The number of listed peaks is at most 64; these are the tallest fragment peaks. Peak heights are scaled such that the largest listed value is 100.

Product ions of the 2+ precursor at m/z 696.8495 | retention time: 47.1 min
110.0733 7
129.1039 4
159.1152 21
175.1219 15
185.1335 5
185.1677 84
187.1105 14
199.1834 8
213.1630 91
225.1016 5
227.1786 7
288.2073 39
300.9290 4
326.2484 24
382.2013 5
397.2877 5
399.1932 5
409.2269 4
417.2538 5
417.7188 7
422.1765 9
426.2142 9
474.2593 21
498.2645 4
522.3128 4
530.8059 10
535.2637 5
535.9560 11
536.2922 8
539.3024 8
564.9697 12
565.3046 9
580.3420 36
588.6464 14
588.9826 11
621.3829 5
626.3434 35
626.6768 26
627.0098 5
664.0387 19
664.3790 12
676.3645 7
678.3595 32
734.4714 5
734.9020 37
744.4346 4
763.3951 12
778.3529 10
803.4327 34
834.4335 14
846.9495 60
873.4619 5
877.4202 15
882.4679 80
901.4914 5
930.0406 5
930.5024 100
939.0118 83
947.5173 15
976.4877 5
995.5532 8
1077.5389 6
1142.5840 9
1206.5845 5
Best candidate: SVETVVNEIC[Carbamidomethyl]DK (prob. 90%)
Elemental formula: C57H97N15O23S; Calculated monoisotopic mass: 1391.6602 Da; Cleavages seen: 7 of 11; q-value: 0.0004; Stretches of unproven order: S1-V2, N7-E8, C10-K12
Peak labels:
110.0733 7 unknown
129.1039 4 y(1)-H2O
159.1152 21 a(2)
175.1219 15 unknown
185.1335 5 unknown
185.1677 84 unknown
187.1105 14 b(2)
199.1834 8 unknown
213.1630 91 unknown
225.1016 5 unknown
227.1786 7 unknown
288.2073 39 unknown
300.9290 4 unknown
326.2484 24 unknown
382.2013 5 unknown
397.2877 5 unknown
399.1932 5 b(4)-H2O
409.2269 4 unknown
417.2538 5 unknown
417.7188 7 unknown
422.1765 9 y(3)
426.2142 9 unknown
474.2593 21 unknown
498.2645 4 b(5)-H2O
522.3128 4 unknown
530.8059 10 unknown
535.2637 5 y(4)
535.9560 11 unknown
536.2922 8 unknown
539.3024 8 unknown
564.9697 12 unknown
565.3046 9 unknown
580.3420 36 unknown
588.6464 14 unknown
588.9826 11 unknown
621.3829 5 unknown
626.3434 35 unknown
626.6768 26 unknown
627.0098 5 unknown
664.0387 19 unknown
664.3790 12 unknown
676.3645 7 unknown
678.3595 32 unknown
734.4714 5 unknown
734.9020 37 unknown
744.4346 4 unknown
763.3951 12 unknown
778.3529 10 y(6)
803.4327 34 unknown
834.4335 14 unknown
846.9495 60 unknown
873.4619 5 unknown
877.4202 15 y(7)
882.4679 80 unknown
901.4914 5 unknown
930.0406 5 unknown
930.5024 100 unknown
939.0118 83 unknown
947.5173 15 unknown
976.4877 5 y(8)
995.5532 8 unknown
1077.5389 6 y(9)
1142.5840 9 unknown
1206.5845 5 y(10)

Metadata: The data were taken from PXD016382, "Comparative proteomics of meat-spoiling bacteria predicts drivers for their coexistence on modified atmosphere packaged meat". The peptides come from proteins digested with trypsin. Fragmentation by HCD; spectra measured on Q Exactive HF-X.